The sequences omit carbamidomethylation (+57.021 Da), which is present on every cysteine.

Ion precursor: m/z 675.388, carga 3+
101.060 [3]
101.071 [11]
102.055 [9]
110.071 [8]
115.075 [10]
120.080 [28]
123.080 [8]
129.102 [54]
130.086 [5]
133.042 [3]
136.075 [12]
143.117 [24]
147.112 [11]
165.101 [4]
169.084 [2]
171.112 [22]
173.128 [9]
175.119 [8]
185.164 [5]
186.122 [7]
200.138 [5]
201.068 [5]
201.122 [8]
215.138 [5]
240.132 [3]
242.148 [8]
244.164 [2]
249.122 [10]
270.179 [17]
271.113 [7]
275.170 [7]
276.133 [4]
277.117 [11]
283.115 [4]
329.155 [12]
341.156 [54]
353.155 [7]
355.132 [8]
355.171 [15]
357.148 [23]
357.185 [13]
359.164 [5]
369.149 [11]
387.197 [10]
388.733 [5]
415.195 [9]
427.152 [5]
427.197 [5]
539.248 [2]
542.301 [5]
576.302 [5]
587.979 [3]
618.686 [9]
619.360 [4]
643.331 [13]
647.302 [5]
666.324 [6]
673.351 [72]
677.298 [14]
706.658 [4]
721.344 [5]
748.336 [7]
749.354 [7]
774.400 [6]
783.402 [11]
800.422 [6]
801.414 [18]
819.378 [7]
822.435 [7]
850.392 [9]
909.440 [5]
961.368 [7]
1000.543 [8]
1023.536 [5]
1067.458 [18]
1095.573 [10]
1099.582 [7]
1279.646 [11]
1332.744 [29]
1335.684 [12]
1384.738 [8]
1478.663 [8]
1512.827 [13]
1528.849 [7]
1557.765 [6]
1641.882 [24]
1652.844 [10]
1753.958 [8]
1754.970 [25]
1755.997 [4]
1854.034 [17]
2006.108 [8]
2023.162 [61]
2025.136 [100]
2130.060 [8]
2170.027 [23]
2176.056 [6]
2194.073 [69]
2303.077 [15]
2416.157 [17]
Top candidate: GIVLEKVGVEAKQP[Oxidation]NSAIR [0.55]; something unlisted [0.45]
Measured neutral mass: 2023.142 Da
Ions assigned:
  673.351 y6
  1754.970 y16
  143.117 a2
  1641.882 y15
  171.112 b2
  801.414 y7
  1854.034 y17
  270.179 b3
  643.331 y12^2
  1512.827 y14
  101.071 imm(Q)
  783.402 y7-H2O
  618.686 y17^3
  102.055 imm(E)
  1384.738 y13
  1000.543 y9
  175.119 y1
  542.301 y5-H2O

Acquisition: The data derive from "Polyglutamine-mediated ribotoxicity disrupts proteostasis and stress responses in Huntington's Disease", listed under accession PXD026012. Organisms in this study: Homo sapiens and Mus musculus. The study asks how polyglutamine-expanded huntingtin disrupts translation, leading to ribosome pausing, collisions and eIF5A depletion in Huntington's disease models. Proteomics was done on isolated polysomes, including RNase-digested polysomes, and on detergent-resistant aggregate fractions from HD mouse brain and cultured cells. Polysome or detergent-resistant aggregate proteins precipitated with methanol-chloroform, reduced, alkylated and trypsin digested in urea. Peptides were separated by nanoLC on a C18 EASY-Spray column and analysed by data-dependent MS/MS on a Q Exactive Plus or Orbitrap Elite. Recorded for this sample: method: HCD, Orbitrap MS/MS peak list (MaxQuant). Digestion: trypsin. Charge deconvolution was applied to those fragments whose charge was readable.